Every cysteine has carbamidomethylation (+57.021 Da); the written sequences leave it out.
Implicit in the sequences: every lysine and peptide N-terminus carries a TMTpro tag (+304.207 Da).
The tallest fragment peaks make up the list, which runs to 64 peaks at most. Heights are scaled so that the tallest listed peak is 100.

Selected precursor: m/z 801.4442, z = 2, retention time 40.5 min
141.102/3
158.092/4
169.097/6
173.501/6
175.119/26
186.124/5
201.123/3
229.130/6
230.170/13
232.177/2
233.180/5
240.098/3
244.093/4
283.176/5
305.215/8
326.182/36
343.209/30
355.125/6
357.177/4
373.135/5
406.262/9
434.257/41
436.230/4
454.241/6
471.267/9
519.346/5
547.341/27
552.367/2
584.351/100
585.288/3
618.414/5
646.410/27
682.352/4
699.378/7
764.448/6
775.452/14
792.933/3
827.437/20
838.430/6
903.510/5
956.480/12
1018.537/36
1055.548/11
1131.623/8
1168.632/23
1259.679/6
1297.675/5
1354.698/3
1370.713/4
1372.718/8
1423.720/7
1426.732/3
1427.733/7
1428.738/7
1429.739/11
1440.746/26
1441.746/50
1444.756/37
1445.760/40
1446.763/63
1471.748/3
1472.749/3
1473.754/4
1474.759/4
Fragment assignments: 141.102: internal PA-CO, 158.092: y1-NH3, 169.097: internal PA, 175.119: y1, 229.130: y2-NH3, 244.093: internal QD, 305.215: tag ion, 326.182: y3-NH3, 343.209: y3, 355.125: internal EQD-H2O, 357.177: internal VEQ, 373.135: internal EQD, 406.262: a1, 434.257: b1, 454.241: y4-NH3, 471.267: y4, 519.346: a2, 547.341: b2, 584.351: y5, 618.414: a3, 646.410: b3, 682.352: y6-NH3, 699.378: y6, 775.452: b4, 792.933: prec-NH3++, 827.437: y7, 903.510: b5, 956.480: y8, 1018.537: b6, 1055.548: y9, 1131.623: b7, 1168.632: y10, 1259.679: b8
Suggested sequence: ELVEQDIQPAR
Confidence: 0.99
Next best: -
Modified residues: only the fixed ones; Calculated monoisotopic mass: 1600.8745 Da; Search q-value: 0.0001; Neutral mass: 1600.874 Da

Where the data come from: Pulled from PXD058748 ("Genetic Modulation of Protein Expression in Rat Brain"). The sample under study is from Rattus norvegicus. Conditions of this sample: material: whole brain. The peptides result from digestion with trypsin. Instrument used: Orbitrap Fusion. Fragmentation used: HCD.